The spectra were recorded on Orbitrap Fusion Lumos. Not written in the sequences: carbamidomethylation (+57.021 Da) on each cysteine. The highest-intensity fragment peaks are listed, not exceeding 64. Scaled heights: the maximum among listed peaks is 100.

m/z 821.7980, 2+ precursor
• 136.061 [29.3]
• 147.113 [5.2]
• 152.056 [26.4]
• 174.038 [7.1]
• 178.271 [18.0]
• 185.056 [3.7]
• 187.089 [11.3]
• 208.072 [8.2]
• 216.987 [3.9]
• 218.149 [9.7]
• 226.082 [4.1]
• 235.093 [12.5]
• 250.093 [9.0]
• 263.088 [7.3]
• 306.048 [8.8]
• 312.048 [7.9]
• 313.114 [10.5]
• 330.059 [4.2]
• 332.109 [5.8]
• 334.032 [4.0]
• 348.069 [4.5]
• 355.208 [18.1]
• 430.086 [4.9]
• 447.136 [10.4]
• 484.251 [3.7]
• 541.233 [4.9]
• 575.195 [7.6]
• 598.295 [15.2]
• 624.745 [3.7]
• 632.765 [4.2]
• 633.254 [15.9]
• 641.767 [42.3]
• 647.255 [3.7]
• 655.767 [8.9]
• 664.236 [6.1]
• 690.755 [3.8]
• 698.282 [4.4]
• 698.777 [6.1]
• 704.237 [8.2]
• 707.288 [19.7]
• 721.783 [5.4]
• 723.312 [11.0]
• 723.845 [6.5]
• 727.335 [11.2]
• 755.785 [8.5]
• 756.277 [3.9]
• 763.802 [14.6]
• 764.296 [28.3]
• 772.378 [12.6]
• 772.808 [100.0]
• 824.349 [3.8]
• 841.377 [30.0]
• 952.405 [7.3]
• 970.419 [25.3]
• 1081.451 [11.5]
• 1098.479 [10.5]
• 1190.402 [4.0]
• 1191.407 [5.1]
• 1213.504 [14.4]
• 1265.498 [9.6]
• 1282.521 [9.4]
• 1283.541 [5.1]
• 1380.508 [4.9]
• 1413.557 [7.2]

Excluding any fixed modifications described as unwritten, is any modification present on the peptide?
Yes, the following: phosphorylation on S3.

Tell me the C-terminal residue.
Lysine [K].

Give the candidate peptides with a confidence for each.
MMS(ph)DQENENEHAK
ID confidence: 0.99

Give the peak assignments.
147.113	y1+
218.149	y2+
355.208	y3+
484.251	y4+
598.295	y5+
727.335	y6+
841.377	y7+
970.419	y8+
1098.479	y9+
1213.504	y10+
1380.508	y11+
690.755	y11++
756.277	y12++
263.088	b2+
430.086	b3+
824.349	y7-NH3+
952.405	y8-H2O+
1081.451	y9-NH3+
541.233	y9-NH3++
1282.521	y11-H3PO4+
641.767	y11-H3PO4++
1413.557	y12-H3PO4+
707.288	y12-H3PO4++
332.109	b3-H3PO4+
447.136	b4-H3PO4+
575.195	b5-H3PO4+
704.237	b6-H3PO4+
1190.402	b10-H3PO4+
664.236	b11-H3PO4++
235.093	a2+
772.808	precursor-H3PO4++
1191.407	b10-H3PO4+ 13C
1283.541	y11-H3PO4+ 13C

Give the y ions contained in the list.
y1, y2, y3, y4, y5, y6, y7, y8, y9, y10, y11 and y12.

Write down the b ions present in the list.
b2 and b3.

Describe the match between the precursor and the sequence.
The calculated m/z comes out at 821.7973, for an error of +0.9 ppm.